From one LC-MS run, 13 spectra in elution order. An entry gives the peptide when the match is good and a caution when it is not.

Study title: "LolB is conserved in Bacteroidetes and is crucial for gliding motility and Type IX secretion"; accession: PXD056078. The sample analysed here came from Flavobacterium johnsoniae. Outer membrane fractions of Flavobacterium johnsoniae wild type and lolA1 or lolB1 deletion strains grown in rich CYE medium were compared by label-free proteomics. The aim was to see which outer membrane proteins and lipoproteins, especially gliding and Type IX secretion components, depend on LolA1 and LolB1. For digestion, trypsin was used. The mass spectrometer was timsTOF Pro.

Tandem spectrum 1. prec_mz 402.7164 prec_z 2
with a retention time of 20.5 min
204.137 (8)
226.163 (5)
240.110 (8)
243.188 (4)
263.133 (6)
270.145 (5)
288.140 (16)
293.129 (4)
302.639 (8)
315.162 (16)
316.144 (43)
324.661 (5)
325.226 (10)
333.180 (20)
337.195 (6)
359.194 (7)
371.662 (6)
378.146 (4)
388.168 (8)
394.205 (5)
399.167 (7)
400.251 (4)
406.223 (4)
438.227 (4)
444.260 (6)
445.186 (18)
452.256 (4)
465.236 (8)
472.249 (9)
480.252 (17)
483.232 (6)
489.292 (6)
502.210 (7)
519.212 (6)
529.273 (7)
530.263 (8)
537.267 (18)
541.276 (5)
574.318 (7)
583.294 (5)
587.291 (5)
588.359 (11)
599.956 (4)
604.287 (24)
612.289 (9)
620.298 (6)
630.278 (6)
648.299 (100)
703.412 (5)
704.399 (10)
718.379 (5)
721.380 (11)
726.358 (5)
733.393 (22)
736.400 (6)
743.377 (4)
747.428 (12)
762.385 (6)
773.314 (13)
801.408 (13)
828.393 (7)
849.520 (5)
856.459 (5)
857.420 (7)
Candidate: ALT(-18.01)GFEGK
Conf.: strong
Annotated peaks: y2 = 204.137; y3-H2O = 315.162; y3-NH3 = 316.144; y3 = 333.180; precursor-NH3++ = 394.205; a5 = 444.260; b5 = 472.249; y4 = 480.252; y5 = 537.267; b6-H2O = 583.294; y6 = 620.298; y7 = 733.393

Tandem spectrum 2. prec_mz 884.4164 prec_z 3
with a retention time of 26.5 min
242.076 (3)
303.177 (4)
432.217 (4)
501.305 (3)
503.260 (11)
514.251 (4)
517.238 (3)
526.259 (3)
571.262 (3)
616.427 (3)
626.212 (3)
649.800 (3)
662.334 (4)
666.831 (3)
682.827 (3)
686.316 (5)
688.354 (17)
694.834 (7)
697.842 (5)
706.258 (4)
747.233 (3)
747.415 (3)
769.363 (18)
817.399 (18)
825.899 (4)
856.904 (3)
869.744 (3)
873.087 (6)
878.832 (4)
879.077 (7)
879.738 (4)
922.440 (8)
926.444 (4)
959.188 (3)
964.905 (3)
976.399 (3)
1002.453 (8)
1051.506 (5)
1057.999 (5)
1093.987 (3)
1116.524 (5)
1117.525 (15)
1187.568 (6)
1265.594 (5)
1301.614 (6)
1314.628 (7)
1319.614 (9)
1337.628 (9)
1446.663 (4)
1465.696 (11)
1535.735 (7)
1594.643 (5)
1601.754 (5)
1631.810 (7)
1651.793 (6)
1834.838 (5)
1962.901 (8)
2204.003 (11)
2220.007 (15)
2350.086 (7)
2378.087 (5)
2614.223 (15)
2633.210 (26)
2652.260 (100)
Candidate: FKQDAANFQSQAQANGQQWAQ(+0.98)QR
Conf.: weak
Other possibilities: FKQDAANFQSQAQANGQQ(+0.98)WAQQR (very weak); FKQDAANFQSQAQANGQQWAQQ(+0.98)R (very weak)
Annotated peaks, taking the likeliest candidate: y2 = 303.177; y3 = 432.217; y4 = 503.260; b9-NH3++ = 517.238; y11-NH3++ = 649.800; y6 = 817.399; y15-NH3++ = 856.904; b8 = 922.440; y19-H2O++ = 1057.999; y9 = 1116.524; y10 = 1187.568; b11 = 1265.594; b12-NH3 = 1319.614; b13-H2O = 1446.663; b14 = 1535.735; y14 = 1601.754; b17 = 1834.838; b18 = 1962.901; b20 = 2220.007

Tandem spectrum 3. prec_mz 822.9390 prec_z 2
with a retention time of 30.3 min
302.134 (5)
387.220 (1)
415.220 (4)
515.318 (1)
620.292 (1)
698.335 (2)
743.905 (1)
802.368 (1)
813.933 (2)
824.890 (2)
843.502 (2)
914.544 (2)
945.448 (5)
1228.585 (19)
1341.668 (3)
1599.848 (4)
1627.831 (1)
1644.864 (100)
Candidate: ASGTNDK(+57.02)AGSALNLLR
Conf.: very weak
Annotated peaks: y14++ = 743.905; b8 = 802.368; precursor-H2O++ = 813.933; y8 = 843.502; y9 = 914.544; precursor = 1644.864

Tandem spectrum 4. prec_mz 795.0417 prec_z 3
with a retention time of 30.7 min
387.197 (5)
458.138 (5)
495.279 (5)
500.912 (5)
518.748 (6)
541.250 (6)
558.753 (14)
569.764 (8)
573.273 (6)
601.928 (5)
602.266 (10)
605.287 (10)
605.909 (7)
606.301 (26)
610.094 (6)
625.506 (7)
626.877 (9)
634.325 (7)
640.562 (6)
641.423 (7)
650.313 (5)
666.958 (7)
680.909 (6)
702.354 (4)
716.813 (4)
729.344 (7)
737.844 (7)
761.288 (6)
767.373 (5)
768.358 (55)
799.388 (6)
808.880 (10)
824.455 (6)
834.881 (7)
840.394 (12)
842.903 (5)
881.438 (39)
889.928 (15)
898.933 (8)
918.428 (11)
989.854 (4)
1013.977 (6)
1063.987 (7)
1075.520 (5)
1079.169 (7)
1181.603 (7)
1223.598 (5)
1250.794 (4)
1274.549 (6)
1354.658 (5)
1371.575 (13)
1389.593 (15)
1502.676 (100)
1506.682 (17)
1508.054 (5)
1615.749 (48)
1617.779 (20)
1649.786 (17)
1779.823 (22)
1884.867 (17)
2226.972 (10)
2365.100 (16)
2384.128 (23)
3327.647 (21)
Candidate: KLDHSEGSFDSADLIYGGDTQK
Conf.: strong
Annotated peaks: b10++ = 558.753; b11++ = 602.266; y6 = 605.287; b7 = 767.373; y7 = 768.358; b15-H2O++ = 799.388; y15++ = 808.880; y8 = 881.438; b16++ = 889.928; b17++ = 918.428; b12 = 1274.549; b13-H2O = 1371.575; b13 = 1389.593; b14 = 1502.676; b15 = 1615.749

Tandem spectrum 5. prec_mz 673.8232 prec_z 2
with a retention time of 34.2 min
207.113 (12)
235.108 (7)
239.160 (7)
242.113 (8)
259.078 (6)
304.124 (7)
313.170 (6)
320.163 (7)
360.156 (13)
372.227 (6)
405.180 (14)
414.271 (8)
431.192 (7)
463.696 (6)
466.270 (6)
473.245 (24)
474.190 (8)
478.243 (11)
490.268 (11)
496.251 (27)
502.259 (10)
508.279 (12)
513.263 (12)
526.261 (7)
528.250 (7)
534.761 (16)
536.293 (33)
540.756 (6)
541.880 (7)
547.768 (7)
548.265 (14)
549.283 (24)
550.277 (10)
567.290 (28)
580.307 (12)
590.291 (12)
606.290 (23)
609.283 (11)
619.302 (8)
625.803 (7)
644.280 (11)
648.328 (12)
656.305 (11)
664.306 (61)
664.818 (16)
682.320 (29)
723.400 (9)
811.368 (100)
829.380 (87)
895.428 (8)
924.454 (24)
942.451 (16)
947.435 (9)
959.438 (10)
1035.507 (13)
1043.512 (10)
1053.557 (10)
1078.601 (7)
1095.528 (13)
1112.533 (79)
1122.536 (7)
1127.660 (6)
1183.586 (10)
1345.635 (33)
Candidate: YASTIFD(-18.01)AGTYR
Conf.: weak
Other possibilities: YAS(-18.01)TIFDAGTYR (weak)
Annotated peaks, taking the likeliest candidate: a2 = 207.113; b2 = 235.108; b3-H2O = 304.124; b4-H2O = 405.180; y4-H2O = 478.243; y4 = 496.251; y9++ = 513.263; y10-H2O++ = 547.768; y10-NH3++ = 548.265; y5-H2O = 549.283; y5 = 567.290; y6 = 664.306; precursor-H2O++ = 664.818; y7 = 811.368; y8 = 924.454; y10-NH3 = 1095.528; y10 = 1112.533; y11 = 1183.586

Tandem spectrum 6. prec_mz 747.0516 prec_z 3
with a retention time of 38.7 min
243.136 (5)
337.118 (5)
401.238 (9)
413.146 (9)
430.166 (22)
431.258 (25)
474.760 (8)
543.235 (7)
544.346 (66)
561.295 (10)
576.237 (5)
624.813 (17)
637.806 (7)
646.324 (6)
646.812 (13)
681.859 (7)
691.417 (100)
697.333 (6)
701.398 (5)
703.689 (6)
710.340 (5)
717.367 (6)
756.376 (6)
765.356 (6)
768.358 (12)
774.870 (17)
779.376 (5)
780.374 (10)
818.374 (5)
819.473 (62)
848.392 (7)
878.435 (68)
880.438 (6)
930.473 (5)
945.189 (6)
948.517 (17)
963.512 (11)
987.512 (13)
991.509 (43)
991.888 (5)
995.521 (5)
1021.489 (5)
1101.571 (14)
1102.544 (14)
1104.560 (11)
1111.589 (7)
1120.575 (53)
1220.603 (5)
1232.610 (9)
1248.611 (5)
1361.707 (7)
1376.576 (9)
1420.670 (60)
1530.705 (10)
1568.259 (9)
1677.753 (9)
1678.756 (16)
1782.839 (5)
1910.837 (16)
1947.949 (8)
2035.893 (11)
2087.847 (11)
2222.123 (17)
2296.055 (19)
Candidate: not identified

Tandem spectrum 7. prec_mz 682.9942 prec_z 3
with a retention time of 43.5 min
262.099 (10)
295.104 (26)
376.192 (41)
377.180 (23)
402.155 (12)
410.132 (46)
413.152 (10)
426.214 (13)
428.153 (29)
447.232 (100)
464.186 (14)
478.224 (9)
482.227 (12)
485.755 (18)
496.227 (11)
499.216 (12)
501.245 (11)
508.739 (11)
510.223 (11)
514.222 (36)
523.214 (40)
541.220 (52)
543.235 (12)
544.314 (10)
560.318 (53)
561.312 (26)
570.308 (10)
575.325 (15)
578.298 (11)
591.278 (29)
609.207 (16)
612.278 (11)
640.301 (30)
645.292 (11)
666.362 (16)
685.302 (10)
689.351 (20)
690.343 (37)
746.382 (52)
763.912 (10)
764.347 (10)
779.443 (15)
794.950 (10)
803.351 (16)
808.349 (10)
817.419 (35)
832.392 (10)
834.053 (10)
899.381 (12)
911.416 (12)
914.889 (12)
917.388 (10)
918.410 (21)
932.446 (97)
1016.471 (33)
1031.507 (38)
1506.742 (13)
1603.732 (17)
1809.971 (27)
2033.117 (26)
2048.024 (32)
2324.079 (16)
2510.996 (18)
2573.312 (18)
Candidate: DGN(-17.03)GTIVYNVVDAGEIASNR
Conf.: moderate
Annotated peaks: y3 = 376.192; int(VYN) = 377.180; b5-H2O = 410.132; y4 = 447.232; b6-H2O = 523.214; b6 = 541.220; y5 = 560.318; b7 = 640.301; y6 = 689.351; y7 = 746.382; b8 = 803.351; y8 = 817.419; b9-H2O = 899.381; b9 = 917.388; y9 = 932.446; b10 = 1016.471; y10 = 1031.507; y14 = 1506.742

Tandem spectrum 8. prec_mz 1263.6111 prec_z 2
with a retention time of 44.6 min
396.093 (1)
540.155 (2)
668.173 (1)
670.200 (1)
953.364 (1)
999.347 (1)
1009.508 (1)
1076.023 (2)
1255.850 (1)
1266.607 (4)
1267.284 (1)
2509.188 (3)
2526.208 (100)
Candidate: EFVFVNNGTKPLIITNAQGSC(+57.02)GC(+57.02)
Conf.: weak
Annotated peaks: y3 = 396.093; y5 = 540.155; y20++ = 1076.023; precursor = 2526.208

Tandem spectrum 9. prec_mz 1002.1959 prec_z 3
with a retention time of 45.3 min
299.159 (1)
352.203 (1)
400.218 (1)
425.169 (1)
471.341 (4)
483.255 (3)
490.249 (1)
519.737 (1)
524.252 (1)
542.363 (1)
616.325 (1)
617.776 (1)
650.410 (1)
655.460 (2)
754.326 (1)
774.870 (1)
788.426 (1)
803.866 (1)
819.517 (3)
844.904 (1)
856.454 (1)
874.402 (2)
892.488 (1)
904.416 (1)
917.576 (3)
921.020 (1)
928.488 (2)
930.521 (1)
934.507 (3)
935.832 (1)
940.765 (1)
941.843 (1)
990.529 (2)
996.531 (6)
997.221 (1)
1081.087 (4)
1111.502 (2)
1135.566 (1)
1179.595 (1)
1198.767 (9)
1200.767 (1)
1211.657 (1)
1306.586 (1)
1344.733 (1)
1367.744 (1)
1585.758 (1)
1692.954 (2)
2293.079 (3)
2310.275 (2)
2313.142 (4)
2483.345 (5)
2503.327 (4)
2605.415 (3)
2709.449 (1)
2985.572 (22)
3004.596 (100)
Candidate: LANTTSSGISTITYGDTTPALVYIAPVKK + a sodium ion in place of a proton (+21.982 Da) (site open)
Conf.: weak
Annotated peaks: b4 = 400.218; y4 = 471.341; b5-H2O = 483.255; y5 = 542.363; y12++ = 650.410; y6 = 655.460; y8 = 917.576; precursor-NH3+++ = 996.531; y11 = 1198.767; y26-H2O++ = 1344.733; y25 = 2605.415; precursor = 3004.596

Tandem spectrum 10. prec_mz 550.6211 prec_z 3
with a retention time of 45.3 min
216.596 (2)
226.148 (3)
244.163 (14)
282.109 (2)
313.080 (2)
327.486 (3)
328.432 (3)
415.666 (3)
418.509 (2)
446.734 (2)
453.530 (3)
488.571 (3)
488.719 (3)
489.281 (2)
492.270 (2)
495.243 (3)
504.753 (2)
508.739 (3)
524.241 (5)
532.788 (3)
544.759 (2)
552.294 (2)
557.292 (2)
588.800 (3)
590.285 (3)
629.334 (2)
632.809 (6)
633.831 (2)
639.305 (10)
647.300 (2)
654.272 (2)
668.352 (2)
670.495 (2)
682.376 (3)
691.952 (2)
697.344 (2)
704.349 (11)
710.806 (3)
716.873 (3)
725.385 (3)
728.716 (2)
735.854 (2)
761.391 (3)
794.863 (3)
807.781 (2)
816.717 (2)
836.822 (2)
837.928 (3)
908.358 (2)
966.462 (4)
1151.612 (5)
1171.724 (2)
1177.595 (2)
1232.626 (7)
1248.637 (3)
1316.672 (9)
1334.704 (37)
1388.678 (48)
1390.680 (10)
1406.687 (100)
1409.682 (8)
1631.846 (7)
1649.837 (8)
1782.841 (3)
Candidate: no confident match

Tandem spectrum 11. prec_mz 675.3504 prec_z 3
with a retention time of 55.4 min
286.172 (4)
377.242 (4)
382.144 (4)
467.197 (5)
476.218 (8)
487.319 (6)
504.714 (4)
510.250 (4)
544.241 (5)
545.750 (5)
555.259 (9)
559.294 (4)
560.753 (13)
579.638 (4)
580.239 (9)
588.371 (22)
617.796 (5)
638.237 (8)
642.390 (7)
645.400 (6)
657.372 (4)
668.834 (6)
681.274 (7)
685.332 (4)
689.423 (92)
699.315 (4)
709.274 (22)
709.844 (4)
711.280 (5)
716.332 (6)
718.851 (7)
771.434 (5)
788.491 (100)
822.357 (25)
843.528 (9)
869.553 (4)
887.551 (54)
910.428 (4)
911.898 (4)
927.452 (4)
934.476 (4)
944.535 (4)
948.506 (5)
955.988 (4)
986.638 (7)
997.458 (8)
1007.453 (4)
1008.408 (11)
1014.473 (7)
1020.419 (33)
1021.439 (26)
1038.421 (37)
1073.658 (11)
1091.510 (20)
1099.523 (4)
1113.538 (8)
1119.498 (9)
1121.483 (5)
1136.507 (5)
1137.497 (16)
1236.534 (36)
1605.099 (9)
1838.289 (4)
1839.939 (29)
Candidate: LAGDAQELESVVVTTALGVK plus an aluminium ion in place of three protons (+23.958 Da), site not determined
Conf.: strong
Annotated peaks: y3-NH3 = 286.172; y5 = 487.319; b6 = 580.239; y6 = 588.371; y7 = 689.423; b7 = 709.274; y8 = 788.491; b8 = 822.357; y9-H2O = 869.553; y9 = 887.551; y19++ = 955.988; y10 = 986.638; b10-H2O = 1020.419; b10 = 1038.421; y11 = 1073.658; b11-H2O = 1119.498; b11 = 1137.497; y18 = 1839.939

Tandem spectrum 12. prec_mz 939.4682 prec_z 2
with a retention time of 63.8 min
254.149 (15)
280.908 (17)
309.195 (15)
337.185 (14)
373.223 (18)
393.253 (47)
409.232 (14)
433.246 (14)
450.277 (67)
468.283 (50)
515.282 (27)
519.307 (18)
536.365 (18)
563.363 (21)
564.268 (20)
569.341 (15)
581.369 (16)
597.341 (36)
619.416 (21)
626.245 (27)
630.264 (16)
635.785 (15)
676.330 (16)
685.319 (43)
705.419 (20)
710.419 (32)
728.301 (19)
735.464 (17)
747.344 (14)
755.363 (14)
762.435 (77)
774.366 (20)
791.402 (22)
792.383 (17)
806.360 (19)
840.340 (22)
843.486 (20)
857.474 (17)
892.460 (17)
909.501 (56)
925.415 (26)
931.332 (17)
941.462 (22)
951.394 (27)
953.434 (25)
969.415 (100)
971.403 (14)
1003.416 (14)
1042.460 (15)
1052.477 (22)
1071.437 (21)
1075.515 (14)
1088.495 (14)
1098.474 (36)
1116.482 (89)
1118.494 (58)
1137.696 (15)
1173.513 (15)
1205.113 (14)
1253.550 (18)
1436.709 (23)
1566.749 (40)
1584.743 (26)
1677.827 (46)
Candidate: YTTMETELFGPVITIY
Conf.: strong
Annotated peaks: int(GPV) = 254.149; b5 = 626.245; y6 = 705.419; y7 = 762.435; y8 = 909.501; b8-H2O = 951.394; b8 = 969.415; a9 = 1088.495; b9-H2O = 1098.474; b9 = 1116.482; b10 = 1173.513

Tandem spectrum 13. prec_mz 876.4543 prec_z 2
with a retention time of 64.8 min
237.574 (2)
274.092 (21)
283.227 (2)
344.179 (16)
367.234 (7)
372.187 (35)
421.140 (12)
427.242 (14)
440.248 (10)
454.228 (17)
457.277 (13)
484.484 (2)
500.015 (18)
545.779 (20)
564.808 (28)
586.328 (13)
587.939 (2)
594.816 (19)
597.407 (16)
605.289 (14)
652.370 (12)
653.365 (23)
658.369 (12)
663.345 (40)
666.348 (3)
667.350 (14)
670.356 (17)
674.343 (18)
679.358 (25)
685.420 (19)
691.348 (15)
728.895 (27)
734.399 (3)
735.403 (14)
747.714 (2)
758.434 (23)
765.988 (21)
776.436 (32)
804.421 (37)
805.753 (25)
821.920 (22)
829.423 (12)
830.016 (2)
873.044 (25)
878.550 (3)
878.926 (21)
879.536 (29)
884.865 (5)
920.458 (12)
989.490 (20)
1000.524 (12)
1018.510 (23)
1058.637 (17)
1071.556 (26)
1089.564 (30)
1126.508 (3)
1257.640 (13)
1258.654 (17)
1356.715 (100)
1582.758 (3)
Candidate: SVGQITAFDVAPAVVMF
Conf.: moderate
Annotated peaks: int(PAVV) = 367.234; b4 = 372.187; b6 = 586.328; y6 = 663.345; y7 = 734.399; b8 = 804.421; b10-H2O = 1000.524; b10 = 1018.510; b11-H2O = 1071.556; b11 = 1089.564; b13 = 1257.640; b13 isotope = 1258.654; b14 = 1356.715